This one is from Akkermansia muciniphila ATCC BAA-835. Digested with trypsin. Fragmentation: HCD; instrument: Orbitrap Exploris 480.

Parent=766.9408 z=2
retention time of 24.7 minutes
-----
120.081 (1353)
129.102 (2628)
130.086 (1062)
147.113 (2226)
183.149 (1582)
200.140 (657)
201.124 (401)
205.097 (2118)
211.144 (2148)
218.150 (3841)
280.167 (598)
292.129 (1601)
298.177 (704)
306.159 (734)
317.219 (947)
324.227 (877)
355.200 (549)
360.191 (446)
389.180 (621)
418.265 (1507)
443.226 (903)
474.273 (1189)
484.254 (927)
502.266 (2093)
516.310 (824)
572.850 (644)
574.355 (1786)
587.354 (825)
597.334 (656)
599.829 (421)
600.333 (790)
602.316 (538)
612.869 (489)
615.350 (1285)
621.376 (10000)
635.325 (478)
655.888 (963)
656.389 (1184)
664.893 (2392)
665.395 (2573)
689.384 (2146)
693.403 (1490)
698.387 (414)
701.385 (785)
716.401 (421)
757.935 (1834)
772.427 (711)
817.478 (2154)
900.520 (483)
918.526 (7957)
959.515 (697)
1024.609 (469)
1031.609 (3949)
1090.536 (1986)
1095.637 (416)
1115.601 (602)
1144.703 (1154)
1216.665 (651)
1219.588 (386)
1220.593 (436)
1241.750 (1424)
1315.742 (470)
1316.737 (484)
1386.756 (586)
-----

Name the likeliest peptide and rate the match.
FGSPLITKDGVTVAK
P(correct): 0.99

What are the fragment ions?
120.081 (Imm-F), 129.102 (y1-H2O), 130.086 (y1-NH3), 147.113 (y1), 183.149 (int. PL-CO), 200.140 (y2-H2O), 201.124 (y2-NH3), 205.097 (b2), 211.144 (int. PL), 218.150 (y2), 280.167 (int. SPL-H2O), 292.129 (b3), 298.177 (int. SPL), 317.219 (y3), 324.227 (int. PLI), 355.200 (int. GSPL), 389.180 (b4), 418.265 (y4), 474.273 (a5), 484.254 (b5-H2O), 502.266 (b5), 516.310 (y10++), 572.850 (y11++), 574.355 (y6), 587.354 (a6), 597.334 (b6-H2O), 599.829 (b12-H2O++), 612.869 (y12-NH3++), 615.350 (b6), 621.376 (y12++), 655.888 (y13-H2O++), 656.389 (y13-H2O++ 13C), 664.893 (y13++), 665.395 (y13++ 13C), 689.384 (y7), 693.403 (y14++), 698.387 (b7-H2O), 716.401 (b7), 757.935 (parent-H2O++), 817.478 (y8), 900.520 (y9-H2O), 918.526 (y9), 959.515 (b9), 1031.609 (y10), 1115.601 (b11), 1144.703 (y11), 1216.665 (b12), 1241.750 (y12), 1386.756 (b14)

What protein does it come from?
Chaperonin GroEL (groEL, B2UKV8), residues 43 to 57.

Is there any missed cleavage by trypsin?
1 left uncut: after K8.